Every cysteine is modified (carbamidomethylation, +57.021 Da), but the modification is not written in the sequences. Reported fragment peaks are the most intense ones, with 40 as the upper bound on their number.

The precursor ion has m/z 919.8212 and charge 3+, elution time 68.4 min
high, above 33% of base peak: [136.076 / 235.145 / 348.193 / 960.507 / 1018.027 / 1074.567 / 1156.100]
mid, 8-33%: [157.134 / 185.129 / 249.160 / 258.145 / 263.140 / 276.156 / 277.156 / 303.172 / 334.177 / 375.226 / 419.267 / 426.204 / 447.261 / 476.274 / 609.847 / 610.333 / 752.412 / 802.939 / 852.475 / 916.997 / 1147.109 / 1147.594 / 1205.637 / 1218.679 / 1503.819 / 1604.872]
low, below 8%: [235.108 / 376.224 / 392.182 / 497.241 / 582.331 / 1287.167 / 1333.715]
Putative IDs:
* LAYVYLDSEVTGLDTRPFQLTVEK (prob. 99%)
Mods: none
Calculated mass: 2756.4273 Da
Intensity explained: 97%
Bonds covered: 15 of 23
Organism: Homo sapiens
Residues the ladder does not order: L1-A2, G12-L13, T15-L20, E23-K24
Matched peaks:
m/z 136.076: imm. Y
m/z 1156.100: y20++
m/z 348.193: b3
m/z 1074.567: y19++
m/z 1018.027: y18++
m/z 235.145: internal YV-CO
m/z 960.507: y17++
m/z 1205.637: y21++
m/z 1218.679: y10
m/z 185.129: b2
m/z 419.267: a4
m/z 263.140: internal YV
m/z 447.261: b4
m/z 852.475: y15++
m/z 802.939: y14++
m/z 610.333: b5
m/z 334.177: internal AYV
m/z 609.847: y10++
m/z 157.134: a2
m/z 1604.872: y14
m/z 276.156: y2
m/z 916.997: y16++
m/z 1147.594: y20-NH3++
m/z 258.145: y2-H2O
m/z 1503.819: y13
m/z 249.160: internal YL-CO
m/z 426.204: internal YVY
m/z 277.156: internal YL
m/z 375.226: y3
m/z 752.412: y13++
m/z 476.274: y4
m/z 1287.167: y22++
m/z 392.182: internal YLD
m/z 497.241: internal AYVY
m/z 235.108: internal AY
m/z 582.331: a5
m/z 376.224: internal VYL
m/z 1333.715: y11

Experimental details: Sample species: Homo sapiens. Digestion: trypsin. Frag. method: HCD.